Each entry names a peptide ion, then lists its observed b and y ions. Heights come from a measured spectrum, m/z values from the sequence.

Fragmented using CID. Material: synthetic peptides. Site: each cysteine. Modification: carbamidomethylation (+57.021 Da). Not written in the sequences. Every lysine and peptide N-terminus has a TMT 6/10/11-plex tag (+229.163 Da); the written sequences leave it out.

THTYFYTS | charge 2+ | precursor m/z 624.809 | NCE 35
(207.098, 7) "y2"
(331.218, 1) "b1"
(366.698, 23) "b4^2+"
(370.161, 10) "y3"
(440.232, 65) "b5^2+"
(468.277, 10) "b2"
(517.229, 8) "y4"
(521.763, 100) "b6^2+"
(569.324, 12) "b3"
(572.287, 79) "b7^2+"
(680.293, 4) "y5"
(732.388, 45) "b4"
(781.340, 1) "y6"
(879.456, 60) "b5"
(1042.520, 27) "b6"

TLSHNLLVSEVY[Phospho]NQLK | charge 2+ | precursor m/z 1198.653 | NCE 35
(376.276, 59) "y1"
(444.302, 8) "b2"
(489.360, 22) "y2"
(531.334, 12) "b3"
(554.340, 3) "b8^2+"
(597.856, 3) "b9^2+"
(617.418, 11) "y3"
(645.321, 2) "y8^2+"
(662.377, 10) "b10^2+"
(668.393, 17) "b4"
(731.461, 11) "y4"
(751.397, 8) "y10^2+"
(782.436, 36) "b5"
(833.426, 2) "b12^2+"
(864.960, 5) "y12^2+"
(890.448, 5) "b13^2+"
(895.520, 64) "b6"
(933.490, 22) "y13^2+"
(954.477, 13) "b14^2+"
(974.491, 26) "y5"
(1008.604, 67) "b7"
(1011.019, 17) "b15^2+"
(1033.548, 26) "y15^2+"
(1073.559, 18) "y6"
(1107.672, 100) "b8"
(1202.602, 5) "y7"
(1289.634, 96) "y8"
(1323.747, 9) "b10"
(1388.702, 26) "y9"
(1422.815, 14) "b11"
(1501.786, 29) "y10"
(1614.870, 13) "y11"
(1665.845, 6) "b12"
(1728.913, 13) "y12"
(1779.888, 5) "b13"
(1865.972, 8) "y13"
(1907.947, 10) "b14"
(1953.004, 9) "y14"

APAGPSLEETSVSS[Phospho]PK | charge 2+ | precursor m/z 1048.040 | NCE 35
(301.207, 3) "b1"
(376.276, 42) "y1"
(398.260, 2) "b2"
(469.297, 9) "b3"
(473.328, 100) "y2"
(526.319, 7) "b4"
(572.278, 5) "y8^2+"
(623.371, 4) "b5"
(636.800, 5) "y9^2+"
(640.327, 8) "y3"
(693.342, 2) "y10^2+"
(710.403, 3) "b6"
(727.359, 10) "y4"
(736.858, 9) "y11^2+"
(785.384, 7) "y12^2+"
(823.488, 7) "b7"
(826.427, 9) "y5"
(849.413, 15) "y14^2+"
(897.940, 19) "y15^2+"
(913.459, 10) "y6"
(952.530, 21) "b8"
(1014.507, 49) "y7"
(1081.573, 15) "b9"
(1143.550, 4) "y8"
(1182.620, 8) "b10"
(1269.652, 6) "b11"
(1272.592, 6) "y9"
(1368.721, 25) "b12"
(1385.676, 3) "y10"
(1455.753, 4) "b13"
(1472.708, 3) "y11"
(1569.761, 3) "y12"
(1622.751, 4) "b14"
(1626.782, 4) "y13"
(1697.820, 3) "y14"
(1719.804, 5) "b15"
(1794.872, 10) "y15"

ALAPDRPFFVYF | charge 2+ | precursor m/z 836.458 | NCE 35
(301.207, 20) "b1"
(329.150, 6) "y2"
(414.291, 36) "b2"
(427.258, 6) "b6^2+"
(485.328, 49) "b3"
(549.319, 6) "b8^2+"
(622.853, 37) "b9^2+"
(672.387, 78) "b10^2+"
(697.408, 63) "b5"
(753.919, 100) "b11^2+"
(819.408, 5) "y6"
(853.509, 9) "b6"
(975.509, 82) "y7"
(1090.536, 2) "y8"
(1097.630, 3) "b8"
(1187.588, 82) "y9"
(1244.699, 11) "b9"
(1258.625, 44) "y10"
(1343.767, 21) "b10"
(1371.710, 32) "y11"
(1506.831, 2) "b11"

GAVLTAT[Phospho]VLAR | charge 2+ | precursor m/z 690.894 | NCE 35
(246.156, 8) "y2"
(287.192, 10) "b1"
(320.165, 4) "y5^2+"
(358.229, 14) "b2"
(359.240, 41) "y3"
(457.297, 57) "b3"
(458.309, 100) "y4"
(462.749, 30) "y8^2+"
(512.284, 2) "y9^2+"
(570.381, 20) "b4"
(639.323, 14) "y5"
(671.429, 42) "b5"
(710.360, 7) "y6"
(742.466, 29) "b6"
(811.407, 12) "y7"
(923.480, 12) "b7"
(924.491, 68) "y8"
(1022.548, 21) "b8"
(1023.560, 20) "y9"
(1094.597, 5) "y10"
(1135.633, 13) "b9"
(1206.670, 22) "b10"

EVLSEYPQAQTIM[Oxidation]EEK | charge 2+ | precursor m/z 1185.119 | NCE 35
(359.213, 7) "b1"
(376.276, 6) "y1"
(458.281, 12) "b2"
(505.318, 7) "y2"
(571.365, 18) "b3"
(634.361, 5) "y3"
(658.397, 14) "b4"
(781.396, 5) "y4"
(787.440, 59) "b5"
(791.903, 1) "y11^2+"
(894.480, 4) "y5"
(950.503, 100) "b6"
(995.528, 9) "y6"
(1047.556, 4) "b7"
(1123.587, 8) "y7"
(1175.615, 1) "b8"
(1194.624, 2) "y8"
(1246.652, 9) "b9"
(1322.682, 2) "y9"
(1374.710, 9) "b10"
(1419.735, 65) "y10"
(1475.758, 6) "b11"
(1582.798, 19) "y11"
(1588.842, 7) "b12"
(1711.841, 3) "y12"
(1735.877, 7) "b13"
(1798.873, 9) "y13"
(1864.920, 2) "b14"
(1911.957, 5) "y14"
(1993.963, 4) "b15"

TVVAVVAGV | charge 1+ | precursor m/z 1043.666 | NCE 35
(331.218, 2) "b1"
(430.286, 7) "b2"
(529.355, 17) "b3"
(600.392, 34) "b4"
(699.460, 71) "b5"
(798.529, 96) "b6"
(869.566, 100) "b7"
(926.587, 35) "b8"

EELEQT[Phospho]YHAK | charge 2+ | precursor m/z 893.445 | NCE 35
(359.213, 14) "b1"
(376.276, 26) "y1"
(447.313, 38) "y2"
(464.728, 4) "y5^2+"
(488.255, 19) "b2"
(528.758, 2) "y6^2+"
(584.372, 57) "y3"
(593.279, 3) "y7^2+"
(601.339, 18) "b3"
(649.821, 10) "y8^2+"
(670.292, 3) "b8^2+"
(705.811, 29) "b9^2+"
(714.342, 6) "y9^2+"
(730.382, 50) "b4"
(747.435, 100) "y4"
(858.441, 41) "b5"
(928.449, 8) "y5"
(1039.455, 10) "b6"
(1056.508, 2) "y6"
(1185.550, 1) "y7"
(1202.518, 2) "b7"
(1298.634, 13) "y8"
(1339.577, 11) "b8"
(1410.614, 16) "b9"
(1427.677, 3) "y9"

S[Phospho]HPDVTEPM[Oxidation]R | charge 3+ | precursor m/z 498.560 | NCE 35
(175.119, 3) "y1"
(267.617, 2) "b2^2+"
(316.144, 1) "b3^2+"
(325.152, 22) "y5^2+"
(373.657, 44) "b4^2+"
(374.687, 21) "y6^2+"
(397.169, 2) "b1"
(419.207, 33) "y3"
(423.191, 25) "b5^2+"
(432.200, 2) "y7^2+"
(473.715, 7) "b6^2+"
(480.726, 100) "y8^2+"
(534.227, 10) "b2"
(538.237, 15) "b7^2+"
(548.250, 12) "y4"
(549.256, 4) "y9^2+"
(586.763, 4) "b8^2+"
(631.280, 1) "b3"
(649.297, 34) "y5"
(660.281, 2) "b9^2+"
(746.307, 2) "b4"
(748.366, 22) "y6"
(845.376, 2) "b5"
(863.393, 5) "y7"
(960.445, 1) "y8"

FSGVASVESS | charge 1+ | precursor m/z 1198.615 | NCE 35
(377.239, 23) "b1"
(464.271, 20) "b2"
(508.225, 2) "y5"
(521.292, 50) "b3"
(620.361, 100) "b4"
(691.398, 78) "b5"
(735.352, 4) "y8"
(778.430, 91) "b6"
(822.384, 6) "y9"
(877.498, 52) "b7"
(1006.541, 69) "b8"
(1093.573, 19) "b9"